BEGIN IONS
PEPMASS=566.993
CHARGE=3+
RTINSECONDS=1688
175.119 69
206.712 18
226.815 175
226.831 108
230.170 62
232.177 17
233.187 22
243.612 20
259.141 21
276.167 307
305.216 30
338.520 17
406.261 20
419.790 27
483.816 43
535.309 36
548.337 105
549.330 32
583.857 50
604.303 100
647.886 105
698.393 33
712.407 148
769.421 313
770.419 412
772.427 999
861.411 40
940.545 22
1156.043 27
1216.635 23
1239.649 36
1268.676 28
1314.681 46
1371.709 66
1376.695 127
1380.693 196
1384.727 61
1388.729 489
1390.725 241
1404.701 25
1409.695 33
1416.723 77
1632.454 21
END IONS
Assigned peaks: [(175.119, "y(1)"), (276.167, "y(2)"), (604.303, "y(5)"), (861.411, "y(7)"), (406.261, "b(1)"), (419.790, "b(2)(2+)"), (483.816, "b(3)(2+)"), (548.337, "b(4)(2+)"), (583.857, "b(5)(2+)"), (647.886, "b(6)(2+)"), (712.407, "b(7)(2+)"), (259.141, "y(2)-17"), (305.216, "whole tag")]
Assignment: [TMTpro]-TK[TMTpro]QEAQETR
Match confidence: 0.99
Modifications: a TMTpro tag on the N-terminus and a TMTpro tag on K2
Molecular formula: C59[13C]14H125N17[15N]4O24
Calculated mass: 1697.9557 Da
Intensity explained: 22%
Backbone bonds with an ion: 8 of 8
Precursor neutral mass: 1697.957 Da
Stretches of unproven order: none

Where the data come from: For digestion, trypsin was used. Which instrument? Orbitrap Fusion Lumos.